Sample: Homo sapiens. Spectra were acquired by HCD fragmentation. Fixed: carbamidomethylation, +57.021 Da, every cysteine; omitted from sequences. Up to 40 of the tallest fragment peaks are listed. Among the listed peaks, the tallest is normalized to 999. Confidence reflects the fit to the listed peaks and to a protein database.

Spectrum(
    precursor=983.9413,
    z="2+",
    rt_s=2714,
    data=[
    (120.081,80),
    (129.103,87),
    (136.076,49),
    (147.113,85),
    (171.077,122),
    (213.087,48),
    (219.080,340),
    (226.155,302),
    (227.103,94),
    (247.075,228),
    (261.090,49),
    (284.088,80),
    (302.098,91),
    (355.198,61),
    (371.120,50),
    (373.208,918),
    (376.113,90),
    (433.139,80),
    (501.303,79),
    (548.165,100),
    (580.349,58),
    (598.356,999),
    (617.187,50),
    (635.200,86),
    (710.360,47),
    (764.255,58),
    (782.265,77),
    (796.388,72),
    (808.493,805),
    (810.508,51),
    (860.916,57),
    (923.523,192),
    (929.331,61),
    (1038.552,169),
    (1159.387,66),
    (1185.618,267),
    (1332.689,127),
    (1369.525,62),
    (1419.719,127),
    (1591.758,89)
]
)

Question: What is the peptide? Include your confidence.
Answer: DMEGDSFFDDPIPKPEK (secure)

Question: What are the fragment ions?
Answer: 147.113 [y1]; 373.208 [y3]; 501.303 [y4]; 598.356 [y5]; 808.493 [y7]; 923.523 [y8]; 1038.552 [y9]; 1185.618 [y10]; 1332.689 [y11]; 1419.719 [y12]; 710.360 [y12²⁺]; 1591.758 [y14]; 796.388 [y14²⁺]; 860.916 [y15²⁺]; 247.075 [b2]; 376.113 [b3]; 433.139 [b4]; 548.165 [b5]; 635.200 [b6]; 782.265 [b7]; 929.331 [b8]; 1159.387 [b10]; 1369.525 [b12]; 129.103 [y1-H2O]; 355.198 [y3-H2O]; 580.349 [y5-H2O]; 617.187 [b6-H2O]; 764.255 [b7-H2O]; 219.080 [a2]; 213.087 [internal DP]; 226.155 [internal PK]; 227.103 [internal PE]; 261.090 [internal ME]; 284.088 [internal EGD-H2O]; 302.098 [internal EGD]; 120.081 [Imm-F]